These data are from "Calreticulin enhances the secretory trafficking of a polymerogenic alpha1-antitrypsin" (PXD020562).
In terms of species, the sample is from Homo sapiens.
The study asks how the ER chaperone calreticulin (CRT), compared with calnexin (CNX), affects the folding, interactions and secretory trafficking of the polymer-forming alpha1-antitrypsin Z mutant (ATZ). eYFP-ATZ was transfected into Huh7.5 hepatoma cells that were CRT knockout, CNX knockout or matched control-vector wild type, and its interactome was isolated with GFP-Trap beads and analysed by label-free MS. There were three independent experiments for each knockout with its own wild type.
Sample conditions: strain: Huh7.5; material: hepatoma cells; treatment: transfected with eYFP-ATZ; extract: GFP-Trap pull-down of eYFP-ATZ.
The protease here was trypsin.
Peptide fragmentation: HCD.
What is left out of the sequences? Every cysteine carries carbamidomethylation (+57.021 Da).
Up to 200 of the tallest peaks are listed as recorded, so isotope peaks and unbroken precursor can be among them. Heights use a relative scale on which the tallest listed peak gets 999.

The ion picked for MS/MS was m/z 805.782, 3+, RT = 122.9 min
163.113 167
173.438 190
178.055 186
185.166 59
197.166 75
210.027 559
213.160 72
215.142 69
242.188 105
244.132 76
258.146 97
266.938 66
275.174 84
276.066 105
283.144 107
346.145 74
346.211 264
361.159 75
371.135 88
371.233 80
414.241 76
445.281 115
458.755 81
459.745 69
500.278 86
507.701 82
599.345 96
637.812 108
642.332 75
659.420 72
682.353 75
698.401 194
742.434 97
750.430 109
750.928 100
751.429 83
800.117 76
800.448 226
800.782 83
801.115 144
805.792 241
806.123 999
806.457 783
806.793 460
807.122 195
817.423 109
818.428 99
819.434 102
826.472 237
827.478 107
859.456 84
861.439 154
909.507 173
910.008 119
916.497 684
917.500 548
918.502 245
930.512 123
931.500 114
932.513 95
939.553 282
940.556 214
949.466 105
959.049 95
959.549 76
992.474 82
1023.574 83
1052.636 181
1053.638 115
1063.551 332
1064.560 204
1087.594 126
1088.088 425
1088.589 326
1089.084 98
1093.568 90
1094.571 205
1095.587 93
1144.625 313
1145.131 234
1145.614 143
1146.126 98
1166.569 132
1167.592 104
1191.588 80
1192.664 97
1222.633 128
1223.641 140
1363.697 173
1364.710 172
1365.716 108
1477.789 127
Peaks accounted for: 275.174 y_2 +QK, 346.211 y_3 +A, 445.281 y_4 +V, 659.420 y_6 +TL, 819.434 y_7 +C, 916.497 y_8 +P, 458.755 y_8(2+), 1063.551 y_9 +F, 1363.697 y_12 +GDK, 682.353 y_12(2+), 859.456 y_15(2+) +QIL, 1087.594 y_19(2+), 242.188 b_2 +KL, 371.233 b_3 +E, 500.278 b_4 +E, 599.345 b_5 +V, 698.401 b_6 +V, 826.472 b_7 +Q, 939.553 b_8 +I, 1052.636 b_9 +L, 750.430 b_13(2+), 258.146 y_2-NH3, 800.117 parent-NH3(3+), 805.792 parent(3+), 642.332 internal PCTLVA, 750.928 b_13(2+) iso1, 751.429 b_13(2+) iso2, 827.478 b_7 iso1, 917.500 y_8 iso1, 918.502 y_8 iso2, 940.556 b_8 iso1, 1053.638 b_9 iso1, 1064.560 y_9 iso1, 1364.710 y_12 iso1, 1365.716 y_12 iso2
Leading candidate: KLEEVVQILGDKFPCTLVAQK, probability 0.99
Elemental formula: C109H183N27O32S; Explained intensity: 38%; Backbone bonds with an ion: 15 of 20; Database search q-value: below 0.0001; From protein: Inosine triphosphate pyrophosphatase (ITPA, Q9BY32); Protein positions: 19-39; Protein's organism: Homo sapiens; Stretches of unproven order: K1-L2, G10-K12, T16-L17, Q20-K21